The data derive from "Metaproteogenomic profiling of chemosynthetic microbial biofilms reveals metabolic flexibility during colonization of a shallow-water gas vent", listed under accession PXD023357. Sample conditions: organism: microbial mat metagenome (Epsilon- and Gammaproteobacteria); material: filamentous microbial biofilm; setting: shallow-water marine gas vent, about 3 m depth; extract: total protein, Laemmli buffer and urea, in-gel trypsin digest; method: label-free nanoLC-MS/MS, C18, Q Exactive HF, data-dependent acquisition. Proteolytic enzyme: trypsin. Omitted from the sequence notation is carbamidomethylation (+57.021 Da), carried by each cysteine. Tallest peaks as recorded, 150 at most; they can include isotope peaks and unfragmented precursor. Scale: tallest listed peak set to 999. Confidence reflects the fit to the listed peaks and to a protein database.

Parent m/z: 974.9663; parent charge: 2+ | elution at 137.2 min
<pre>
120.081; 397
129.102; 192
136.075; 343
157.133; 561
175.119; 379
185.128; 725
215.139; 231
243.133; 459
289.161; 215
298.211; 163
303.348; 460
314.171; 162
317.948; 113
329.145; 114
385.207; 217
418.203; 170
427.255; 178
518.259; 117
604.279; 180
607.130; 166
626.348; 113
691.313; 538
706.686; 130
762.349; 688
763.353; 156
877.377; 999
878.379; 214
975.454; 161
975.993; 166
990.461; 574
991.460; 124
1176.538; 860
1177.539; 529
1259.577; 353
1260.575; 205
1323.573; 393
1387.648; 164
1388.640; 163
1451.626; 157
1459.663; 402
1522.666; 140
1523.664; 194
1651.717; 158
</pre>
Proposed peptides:
* AIIEAQM[+15.9949]WLDASWENR	very high
PTMs: oxidation on M7
Theoretical neutral mass: 1947.9149 Da
Error: +1.6 ppm
Backbone bonds with an ion: 14 of 15
Measured neutral mass: 1947.918 Da
Order taken from the database: A1-I2
Peaks accounted for: a2 at 157.133, y1 at 175.119, b2 at 185.128, internal IE-CO at 215.139, internal IE at 243.133, y2 at 289.161, b3 at 298.211, internal IEA at 314.171, internal EAQ at 329.145, y3 at 418.203, b4 at 427.255, y4 at 604.279, b6 at 626.348, y5 at 691.313, y6 at 762.349, y6 isotope at 763.353, y7 at 877.377, y7 isotope at 878.379, y8 at 990.461, y8 isotope at 991.460, y9 at 1176.538, y9 isotope at 1177.539, y10-CH4SO at 1259.577, y10-CH4SO isotope at 1260.575, y10 at 1323.573, y11 at 1451.626, y12 at 1522.666, y12 isotope at 1523.664, y13 at 1651.717